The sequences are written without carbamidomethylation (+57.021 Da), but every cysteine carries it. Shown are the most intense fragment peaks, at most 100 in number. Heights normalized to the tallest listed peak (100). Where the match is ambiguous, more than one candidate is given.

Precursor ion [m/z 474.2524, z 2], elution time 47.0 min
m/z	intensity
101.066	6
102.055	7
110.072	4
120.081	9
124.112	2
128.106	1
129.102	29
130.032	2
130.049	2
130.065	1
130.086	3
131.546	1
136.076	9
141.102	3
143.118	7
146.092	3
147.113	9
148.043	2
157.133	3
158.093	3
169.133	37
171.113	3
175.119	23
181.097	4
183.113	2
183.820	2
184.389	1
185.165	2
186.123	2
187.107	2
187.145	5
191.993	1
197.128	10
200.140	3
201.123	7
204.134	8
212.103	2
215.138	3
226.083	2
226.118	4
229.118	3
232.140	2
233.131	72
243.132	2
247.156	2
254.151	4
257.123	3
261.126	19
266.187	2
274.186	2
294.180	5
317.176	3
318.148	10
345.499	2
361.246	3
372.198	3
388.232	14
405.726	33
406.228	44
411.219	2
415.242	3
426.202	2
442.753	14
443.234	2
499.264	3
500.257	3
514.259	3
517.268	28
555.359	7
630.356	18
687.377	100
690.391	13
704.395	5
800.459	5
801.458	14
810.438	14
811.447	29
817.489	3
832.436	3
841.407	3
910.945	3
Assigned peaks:
mz,ion
175.119,y1+
274.186,y2+
388.232,y3+
517.268,y4+
630.356,y5+
687.377,y6+
800.459,y7+
261.126,b2+
318.148,b3+
158.093,y1-NH3+
499.264,y4-H2O+
197.128,b2-CH4SO+
254.151,b3-CH4SO+
233.131,a2+
143.118,internal-LG-CO
171.113,internal-LG
215.138,internal-IE-CO
243.132,internal-IE
102.055,imm E
Potential peptides:
#1 M(ox)LGIENVR - secure, 99%
Modifications: oxidation on M1; Formula: C39H70N12O13S; Calculated mass: 946.4906 Da; Mass error: -0.4 ppm; Matched intensity: 45%; Backbone bonds with an ion: 7 of 7; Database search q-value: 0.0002

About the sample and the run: Organism(s): Drosophila melanogaster. Sample conditions: strain: w1118; material: sperm from seminal vesicles; time: 7 days old; medium: cornmeal medium. The protein sample was treated with trypsin for digestion. Data acquired on Q Exactive.